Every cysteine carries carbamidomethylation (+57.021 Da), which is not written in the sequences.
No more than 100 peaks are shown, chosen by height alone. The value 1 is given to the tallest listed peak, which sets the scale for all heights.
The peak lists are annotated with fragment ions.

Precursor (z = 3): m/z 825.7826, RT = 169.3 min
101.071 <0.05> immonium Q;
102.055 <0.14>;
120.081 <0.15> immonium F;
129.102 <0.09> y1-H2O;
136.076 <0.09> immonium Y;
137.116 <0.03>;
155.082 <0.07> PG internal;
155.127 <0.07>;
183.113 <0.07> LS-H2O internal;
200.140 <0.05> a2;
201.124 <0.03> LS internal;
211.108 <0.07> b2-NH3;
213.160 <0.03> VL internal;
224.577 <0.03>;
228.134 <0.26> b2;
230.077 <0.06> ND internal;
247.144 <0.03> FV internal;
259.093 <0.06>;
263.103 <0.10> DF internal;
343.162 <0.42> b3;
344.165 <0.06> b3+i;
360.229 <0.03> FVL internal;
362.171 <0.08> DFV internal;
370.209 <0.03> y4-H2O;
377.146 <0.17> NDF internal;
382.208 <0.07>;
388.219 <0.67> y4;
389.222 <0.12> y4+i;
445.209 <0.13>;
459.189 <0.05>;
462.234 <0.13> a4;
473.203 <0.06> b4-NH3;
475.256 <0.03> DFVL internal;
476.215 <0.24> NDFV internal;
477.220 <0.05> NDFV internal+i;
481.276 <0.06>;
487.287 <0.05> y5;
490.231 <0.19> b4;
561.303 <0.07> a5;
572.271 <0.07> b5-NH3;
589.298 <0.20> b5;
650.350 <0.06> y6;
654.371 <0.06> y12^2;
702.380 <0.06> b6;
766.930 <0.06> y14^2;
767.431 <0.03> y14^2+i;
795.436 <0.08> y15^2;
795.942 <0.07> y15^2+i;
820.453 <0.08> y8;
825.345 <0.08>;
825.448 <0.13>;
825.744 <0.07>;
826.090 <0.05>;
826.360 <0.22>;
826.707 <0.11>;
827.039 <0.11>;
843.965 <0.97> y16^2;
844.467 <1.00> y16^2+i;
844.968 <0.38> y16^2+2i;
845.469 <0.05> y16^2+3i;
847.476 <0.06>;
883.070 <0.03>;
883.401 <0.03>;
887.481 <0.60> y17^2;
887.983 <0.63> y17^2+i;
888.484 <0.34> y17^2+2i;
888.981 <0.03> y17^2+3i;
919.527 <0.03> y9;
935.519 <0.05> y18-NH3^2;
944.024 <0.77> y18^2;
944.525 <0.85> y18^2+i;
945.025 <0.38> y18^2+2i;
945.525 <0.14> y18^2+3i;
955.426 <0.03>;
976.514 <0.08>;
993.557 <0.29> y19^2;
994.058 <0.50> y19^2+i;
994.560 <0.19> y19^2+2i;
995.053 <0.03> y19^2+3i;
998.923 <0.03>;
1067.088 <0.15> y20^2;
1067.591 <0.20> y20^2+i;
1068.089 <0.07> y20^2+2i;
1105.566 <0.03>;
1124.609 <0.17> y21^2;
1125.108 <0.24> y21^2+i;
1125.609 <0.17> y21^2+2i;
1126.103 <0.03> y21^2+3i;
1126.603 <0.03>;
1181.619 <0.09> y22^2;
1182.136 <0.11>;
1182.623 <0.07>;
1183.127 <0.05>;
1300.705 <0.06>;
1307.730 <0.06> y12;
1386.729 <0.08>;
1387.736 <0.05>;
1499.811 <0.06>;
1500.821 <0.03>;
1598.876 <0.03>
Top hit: INDFVLSPGPQPYKVAVYVPGSK (prob. 99%)
PTMs: none | Chemical formula: C117H179N27O32 | Theoretical neutral mass: 2474.3209 Da | Explained intensity: 85% | Cleavages seen: 15 of 22 | Organism: Homo sapiens | Stretches of unproven order: P10-Q11, P12-K14, A16-V17, P20-K23

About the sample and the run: Derived from Homo sapiens. Recorded for this sample: material: cells; strain: 143B.TK- and its rho0 derivative (mixed); method: SILAC labelling, Q Exactive; silac mix: rho0 cells versus parental 143B.TK- cells. Protease used: trypsin. Fragmentation mode: HCD.